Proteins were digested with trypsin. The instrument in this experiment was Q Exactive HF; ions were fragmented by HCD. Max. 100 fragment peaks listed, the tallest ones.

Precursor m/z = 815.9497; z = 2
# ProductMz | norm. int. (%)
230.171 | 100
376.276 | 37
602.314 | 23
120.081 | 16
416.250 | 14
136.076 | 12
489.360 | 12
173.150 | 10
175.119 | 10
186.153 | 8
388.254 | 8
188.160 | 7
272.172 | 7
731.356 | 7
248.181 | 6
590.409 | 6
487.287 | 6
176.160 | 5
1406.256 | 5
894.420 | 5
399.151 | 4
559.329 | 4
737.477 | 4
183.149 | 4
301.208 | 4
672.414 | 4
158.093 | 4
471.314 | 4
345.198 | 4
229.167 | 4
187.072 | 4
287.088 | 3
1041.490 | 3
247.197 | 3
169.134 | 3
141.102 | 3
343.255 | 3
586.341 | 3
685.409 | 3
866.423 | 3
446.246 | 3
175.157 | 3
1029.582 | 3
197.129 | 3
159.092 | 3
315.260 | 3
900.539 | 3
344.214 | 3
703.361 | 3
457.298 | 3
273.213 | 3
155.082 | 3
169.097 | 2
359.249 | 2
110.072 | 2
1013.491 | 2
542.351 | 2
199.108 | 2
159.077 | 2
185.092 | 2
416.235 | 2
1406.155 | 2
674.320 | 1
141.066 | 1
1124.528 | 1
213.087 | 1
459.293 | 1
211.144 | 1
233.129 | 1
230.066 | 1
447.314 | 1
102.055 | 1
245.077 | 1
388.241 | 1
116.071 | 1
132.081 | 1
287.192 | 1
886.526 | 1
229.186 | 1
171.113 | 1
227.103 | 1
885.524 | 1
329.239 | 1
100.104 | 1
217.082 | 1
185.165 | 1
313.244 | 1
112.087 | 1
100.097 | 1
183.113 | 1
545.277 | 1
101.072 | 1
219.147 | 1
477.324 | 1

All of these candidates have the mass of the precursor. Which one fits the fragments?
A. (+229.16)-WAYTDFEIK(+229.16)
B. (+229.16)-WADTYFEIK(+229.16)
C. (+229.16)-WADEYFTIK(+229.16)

C fits best. For the b and y ions, the match counts are 6 for A, 9 for B and 12 for C.

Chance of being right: 99%
Ion assignments: 376.276 is y_1 | 489.360 is y_2 | 590.409 is y_3 | 737.477 is y_4 | 900.539 is y_5 | 1029.582 is y_6 | 416.250 is b_1 | 487.287 is b_2 | 602.314 is b_3 | 731.356 is b_4 | 894.420 is b_5 | 1041.490 is b_6 | 359.249 is y_1-NH3 | 1124.528 is b_7-H2O | 388.254 is a_1 | 459.293 is a_2 | 703.361 is a_4 | 866.423 is a_5 | 1013.491 is a_6 | 102.055 is Imm-E | 120.081 is Imm-F | 136.076 is Imm-Y | 159.092 is Imm-W | 230.171 is whole tag